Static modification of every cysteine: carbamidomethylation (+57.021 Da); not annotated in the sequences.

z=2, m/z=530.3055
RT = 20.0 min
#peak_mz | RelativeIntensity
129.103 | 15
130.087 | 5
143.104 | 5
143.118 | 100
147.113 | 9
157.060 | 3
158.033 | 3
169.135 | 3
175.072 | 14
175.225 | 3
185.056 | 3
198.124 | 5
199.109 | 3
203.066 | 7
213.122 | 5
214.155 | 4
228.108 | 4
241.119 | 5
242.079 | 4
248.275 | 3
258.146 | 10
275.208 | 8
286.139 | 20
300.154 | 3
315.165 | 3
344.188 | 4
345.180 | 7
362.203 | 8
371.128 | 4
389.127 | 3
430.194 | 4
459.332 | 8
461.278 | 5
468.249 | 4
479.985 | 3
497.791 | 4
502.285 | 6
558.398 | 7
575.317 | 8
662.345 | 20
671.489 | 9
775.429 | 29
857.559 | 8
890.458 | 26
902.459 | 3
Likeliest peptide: DSGELVAIKK (confidence 0.99)
Molecular formula: C46H82N12O16
Mass error: -0.7 ppm
Cleavages seen: 6 of 9
From protein: Glycogen synthase kinase-3 beta (GSK3B, P49841)
Location: 77-86
Measured neutral mass: 1058.596 Da
Order taken from the database: D1-S2, G3-E4, A7-I8
Peak assignments:
129.103,y1-H2O
130.087,y1-NH3
147.113,y1
175.072,a2
185.056,b2-H2O
203.066,b2
242.079,b3-H2O
275.208,y2
300.154,int. GEL
389.127,b4
459.332,y4
558.398,y5
671.489,y6
857.559,y8

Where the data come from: Organism of origin: Homo sapiens. In vitro kinase reaction (2.5 h, 30 °C); SDS-PAGE band excised, reduced, alkylated, in-gel trypsin digest; nano C18 LC (30 min gradient) on Orbitrap Exploris 480, DDA with HCD; phosphosite search with Proteome Discoverer. Experimental condition: treatment: GSK3 beta kinase. Cleavage enzyme: trypsin. These are HCD spectra acquired on Orbitrap Exploris 480.